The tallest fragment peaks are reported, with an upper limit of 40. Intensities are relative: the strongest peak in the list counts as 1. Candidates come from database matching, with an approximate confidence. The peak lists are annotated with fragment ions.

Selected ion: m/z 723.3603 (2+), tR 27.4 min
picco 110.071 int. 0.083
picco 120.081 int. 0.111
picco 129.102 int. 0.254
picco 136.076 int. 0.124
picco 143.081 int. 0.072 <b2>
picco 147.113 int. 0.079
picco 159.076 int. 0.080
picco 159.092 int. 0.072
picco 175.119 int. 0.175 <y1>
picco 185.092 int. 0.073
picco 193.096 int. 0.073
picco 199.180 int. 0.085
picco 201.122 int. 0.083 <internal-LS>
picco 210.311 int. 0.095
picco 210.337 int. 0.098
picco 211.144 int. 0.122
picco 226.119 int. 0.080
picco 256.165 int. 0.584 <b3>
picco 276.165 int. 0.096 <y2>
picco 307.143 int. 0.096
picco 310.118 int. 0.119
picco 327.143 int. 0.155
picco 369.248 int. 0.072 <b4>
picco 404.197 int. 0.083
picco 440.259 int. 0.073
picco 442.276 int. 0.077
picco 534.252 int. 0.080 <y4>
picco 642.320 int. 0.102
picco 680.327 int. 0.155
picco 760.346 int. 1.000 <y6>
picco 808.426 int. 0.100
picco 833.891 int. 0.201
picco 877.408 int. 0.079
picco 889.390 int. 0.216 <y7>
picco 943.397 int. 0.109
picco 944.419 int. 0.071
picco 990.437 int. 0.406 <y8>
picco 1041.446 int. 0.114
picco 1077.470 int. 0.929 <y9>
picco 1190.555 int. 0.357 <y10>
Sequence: AAILSTEPEEETR - 99%
Calculated monoisotopic mass: 1444.7046 Da
Precursor mass error: +1.0 ppm
Explained intensity: 58%
Cleavages seen: 9 of 12
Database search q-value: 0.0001
Protein: Nucleosome assembly protein (Nap) protein (TGGT1_256060, S7UZP6)
Protein positions: 560-572
Organism: Toxoplasma gondii
Precursor neutral mass: 1444.706 Da
Residues whose order the peaks leave open: P8-E9

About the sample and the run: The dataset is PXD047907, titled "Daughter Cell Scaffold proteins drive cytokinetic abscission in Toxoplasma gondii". Sampled organism(s): Toxoplasma gondii GT1. Tachyzoite lysates immunoprecipitated with anti-HA (Protein A beads); inputs urea/trypsin digested, IPs digested with iST kit (Trypsin/LysC); nanoLC C18 90 min gradient on Q Exactive HF, DDA top20 HCD. Conditions of this sample: material: tachyzoites. For digestion, trypsin was used.